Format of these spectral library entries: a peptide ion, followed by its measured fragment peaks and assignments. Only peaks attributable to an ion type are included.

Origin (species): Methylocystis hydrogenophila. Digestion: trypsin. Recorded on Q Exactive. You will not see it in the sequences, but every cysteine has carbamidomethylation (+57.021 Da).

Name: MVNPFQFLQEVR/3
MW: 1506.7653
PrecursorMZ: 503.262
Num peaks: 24
104.053 11 immonium M
120.081 100 immonium F
175.119 18 y1
203.121 30 a2
217.134 6 internal PF-CO
231.116 11 b2
245.129 9 internal PF
257.142 3 y4-H2O(2+)
274.188 30 y2
345.159 22 b3
359.173 4 internal NPF
373.189 13 internal PFQ
403.230 13 y3
442.212 14 b4
451.248 4 y7-H2O(2+)
513.282 4 y4-H2O
514.265 15 y4-NH3
531.289 74 y4
644.375 31 y5
717.336 10 b6
791.440 52 y6
864.410 5 b7
902.474 5 y7-NH3
919.498 10 y7
Confidence in the match: firm, 99%

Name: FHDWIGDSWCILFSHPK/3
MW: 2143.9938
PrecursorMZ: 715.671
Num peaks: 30
159.092 92 immonium W
225.099 7 internal SH
226.155 7 y2-H2O
244.166 48 y2
257.141 10 a2
274.120 22 internal SW
285.135 46 b2
302.115 14 internal DW
363.213 6 y3-H2O
372.166 16 a3
381.224 18 y3
400.162 30 b3
468.257 26 y4
485.254 16 internal LFSH
558.244 6 a4
586.236 21 b4
615.325 73 y5
671.328 10 a5
699.324 32 b5
728.409 100 y6
756.346 6 b6
841.493 64 y7
871.370 23 b7
958.406 44 b8
1001.524 60 y8
1116.492 6 a9
1126.473 9 b9-H2O
1144.489 16 b9
1304.515 16 b10
1417.598 8 b11
Confidence in the match: firm, 99%

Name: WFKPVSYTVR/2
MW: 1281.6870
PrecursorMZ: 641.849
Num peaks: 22
120.081 3 immonium F
136.076 10 immonium Y
159.092 8 immonium W
169.133 2 internal PV-CO
175.119 9 y1
197.129 2 internal PV
276.170 9 internal FK
306.160 27 a2
334.155 8 b2
411.229 4 y7(2+)
445.224 6 b3-NH3
466.271 2 y8-H2O(2+)
466.766 5 y8-NH3(2+)
475.277 18 y8(2+)
538.299 2 y4
625.332 5 y5
633.340 2 prec-NH3(2+)
724.399 4 y6
804.428 2 y7-NH3
821.452 100 y7
949.547 15 y8
1096.612 4 y9
Confidence in the match: firm, 99%

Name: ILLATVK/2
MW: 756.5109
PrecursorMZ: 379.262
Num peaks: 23
72.081 5 immonium V
84.081 1 immonium K-NH3
86.097 100 immonium L/I
129.103 5 y1-H2O
130.086 2 y1-NH3
147.113 6 y1
157.133 3 internal LA-CO
185.129 2 internal LA
199.180 32 a2
201.124 2 y4-NH3(2+)
227.175 12 b2
246.181 5 y2
268.165 3 internal LAT-H2O
286.176 7 internal LAT
347.229 4 y3
385.245 2 internal LATV
399.261 2 internal LLAT
400.255 2 y4-H2O
418.266 6 y4
513.336 2 y5-H2O
531.350 29 y5
626.423 1 y6-H2O
644.434 14 y6
Confidence in the match: firm, 99%

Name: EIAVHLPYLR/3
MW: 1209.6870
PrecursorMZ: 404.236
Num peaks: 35
84.045 17 immonium E-H2O
86.097 42 immonium L/I
102.055 4 a1
110.072 37 immonium H
136.076 4 immonium Y
143.118 12 internal AV-CO
158.093 1 y1-NH3
171.113 2 internal AV
175.119 12 y1
209.140 2 internal VH-CO
215.139 22 a2
223.155 19 internal HL-CO
225.123 5 b2-H2O
233.129 2 internal PY-CO
237.134 13 internal VH
251.150 26 internal HL
261.123 2 internal PY
271.176 2 y2-NH3
274.663 9 y4(2+)
288.203 10 y2
296.163 1 b3-H2O
308.172 42 internal AVH
350.219 7 internal VHL
374.206 2 internal LPY
399.735 47 y6(2+)
421.256 11 internal IAVH
449.268 6 y7(2+)
451.266 12 y3
484.788 20 y8(2+)
531.294 4 y4-NH3
532.289 9 b5-H2O
548.319 100 y4
645.372 4 b6-H2O
661.403 39 y5
798.460 15 y6
Confidence in the match: firm, 99%

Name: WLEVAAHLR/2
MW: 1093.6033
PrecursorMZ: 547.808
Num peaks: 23
86.097 36 immonium L/I
110.072 57 immonium H
143.118 9 internal VA-CO
159.092 50 immonium W
171.113 9 internal VA
175.119 18 y1
242.151 4 internal VAA
243.134 4 internal LE
272.175 77 a2
288.203 5 y2
300.171 24 b2
389.222 6 y7-H2O(2+)
425.259 6 y3
429.212 13 b3
454.769 6 y8(2+)
496.299 12 y4
539.296 40 prec-NH3(2+)
567.335 39 y5
666.403 37 y6
777.441 6 y7-H2O
778.426 6 y7-NH3
795.448 100 y7
908.531 24 y8
Confidence in the match: firm, 99%